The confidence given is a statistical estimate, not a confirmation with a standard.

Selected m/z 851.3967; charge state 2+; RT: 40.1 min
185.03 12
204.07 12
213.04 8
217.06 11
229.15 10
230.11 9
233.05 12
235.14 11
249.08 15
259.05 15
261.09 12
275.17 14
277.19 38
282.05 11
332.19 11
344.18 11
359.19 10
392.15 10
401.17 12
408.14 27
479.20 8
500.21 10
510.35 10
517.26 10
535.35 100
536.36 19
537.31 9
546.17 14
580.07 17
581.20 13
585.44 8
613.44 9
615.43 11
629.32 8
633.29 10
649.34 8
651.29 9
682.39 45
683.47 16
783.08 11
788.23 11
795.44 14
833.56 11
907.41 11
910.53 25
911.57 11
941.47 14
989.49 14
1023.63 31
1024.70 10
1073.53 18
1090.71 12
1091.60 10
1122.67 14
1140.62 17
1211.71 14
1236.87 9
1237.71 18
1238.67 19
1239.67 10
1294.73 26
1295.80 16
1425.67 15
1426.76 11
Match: M(ox)EMGDVIDIFPYAGK
Chance of being right: 95%
Calculated monoisotopic mass: 1700.7790 Da | Precursor error: -0.1 ppm | Bonds covered: 11 of 14 | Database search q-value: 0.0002 | Residues whose order the peaks leave open: M1-E2, P11-Y12, G14-K15
Peak identities: 535.35 -> y5; 682.39 -> y6; 277.19 -> b2; 1023.63 -> y9; 408.14 -> b3; 1294.73 -> y12; 910.53 -> y8; 536.36 -> y5 13C; 1237.71 -> y11; 683.47 -> y6 13C; 1295.80 -> y12 13C; 249.08 -> a2; 259.05 -> b2-H2O; 1425.67 -> y13; 795.44 -> y7; 275.17 -> y3; 1122.67 -> y10; 204.07 -> y2; 911.57 -> y8 13C; 907.41 -> b8; 1426.76 -> y13 13C; 517.26 -> y5-H2O; 1024.70 -> y9 13C; 651.29 -> a6

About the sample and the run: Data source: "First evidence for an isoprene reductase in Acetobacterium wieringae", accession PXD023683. Conditions of this sample: organism: enrichment culture (Acetobacterium wieringae and Comamonas sp.); material: cells; medium: H2/bicarbonate minimal medium; treatment: no isoprene; time: 10 days. Proteins were cut into peptides with trypsin. MS instrument: Orbitrap Fusion Lumos | fragmentation: HCD. Fragment tolerance: 0.5 m/z.